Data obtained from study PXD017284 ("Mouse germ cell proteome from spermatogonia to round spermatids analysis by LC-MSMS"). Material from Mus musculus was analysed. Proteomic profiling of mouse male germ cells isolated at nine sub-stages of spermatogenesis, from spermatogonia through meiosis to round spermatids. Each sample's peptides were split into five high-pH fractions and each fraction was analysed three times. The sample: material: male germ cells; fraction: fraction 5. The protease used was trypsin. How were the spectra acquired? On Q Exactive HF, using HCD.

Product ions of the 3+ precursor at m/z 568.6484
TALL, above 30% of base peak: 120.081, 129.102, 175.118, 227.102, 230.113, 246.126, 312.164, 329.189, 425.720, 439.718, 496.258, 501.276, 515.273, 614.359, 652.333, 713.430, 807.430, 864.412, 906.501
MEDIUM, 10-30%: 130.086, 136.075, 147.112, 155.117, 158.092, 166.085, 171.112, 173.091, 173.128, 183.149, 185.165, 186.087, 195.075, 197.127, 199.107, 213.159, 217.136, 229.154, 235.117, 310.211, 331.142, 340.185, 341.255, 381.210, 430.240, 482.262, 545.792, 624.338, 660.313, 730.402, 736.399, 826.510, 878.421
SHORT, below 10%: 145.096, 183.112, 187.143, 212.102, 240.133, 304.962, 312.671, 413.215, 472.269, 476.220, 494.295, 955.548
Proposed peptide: MLNRHPEIVIATPGR
Probability: 0.99
Elemental formula: C74H126N24O20S; Matched intensity: 55%; Backbone bonds with an ion: 11 of 14; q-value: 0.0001; Protein: ATP-dependent RNA helicase DDX24 (Ddx24, Q9ESV0); Residues: 433-447; Species: Mus musculus; Order taken from the database: M1-L2, N3-R4, P13-G14
Assigned peaks: 175.118 -> y1, 329.189 -> y3, 430.240 -> y4, 501.276 -> y5, 614.359 -> y6, 713.430 -> y7, 826.510 -> y8, 955.548 -> y9, 730.402 -> y13^2, 515.273 -> b4, 652.333 -> b5, 878.421 -> b7, 439.718 -> b7^2, 496.258 -> b8^2, 545.792 -> b9^2, 158.092 -> y1-17, 312.164 -> y3-17, 413.215 -> y4-17, 217.136 -> a2, 624.338 -> a5, 145.096 -> AT-28 internal, 171.112 -> TP-28 internal, 173.091 -> AT internal, 185.165 -> IV-28 internal, 199.107 -> TP internal, 213.159 -> IV internal, 227.102 -> PE internal, 235.117 -> HP internal, 340.185 -> PEI internal